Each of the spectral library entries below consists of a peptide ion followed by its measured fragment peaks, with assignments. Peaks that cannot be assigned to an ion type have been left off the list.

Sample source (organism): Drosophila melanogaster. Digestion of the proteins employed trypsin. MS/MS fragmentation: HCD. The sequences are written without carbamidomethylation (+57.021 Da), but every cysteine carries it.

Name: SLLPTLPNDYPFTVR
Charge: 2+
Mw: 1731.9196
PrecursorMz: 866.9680
data:
  120.0816: 328  # F immonium
  136.0765: 618  # Y immonium
  173.1293: 152  # a2
  175.1196: 107  # y1
  201.1245: 368  # b2
  294.1825: 135  # int(LPT-H2O)
  312.1926: 85  # int(LPT)
  314.2075: 80  # b3
  619.3585: 136  # y5
  653.3282: 155  # y11-NH3^2
  782.4232: 238  # y6
  1108.5479: 1000  # y9
  1221.6218: 93  # y10
  1419.7340: 254  # y12
Match confidence: 99%

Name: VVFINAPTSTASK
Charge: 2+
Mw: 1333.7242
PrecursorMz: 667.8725
data:
  120.0815: 503  # F immonium
  129.1031: 376  # y1-H2O
  130.0869: 69  # y1-NH3
  147.1133: 96  # y1
  171.1500: 1000  # a2
  199.1451: 667  # b2
  286.1409: 92  # int(PTS)
  346.2140: 258  # b3
  375.2038: 100  # int(FIN)
  691.3657: 506  # y7
  762.4036: 185  # y8
  876.4462: 561  # y9
  989.5332: 154  # y10
  1136.6019: 214  # y11
Match confidence: 99%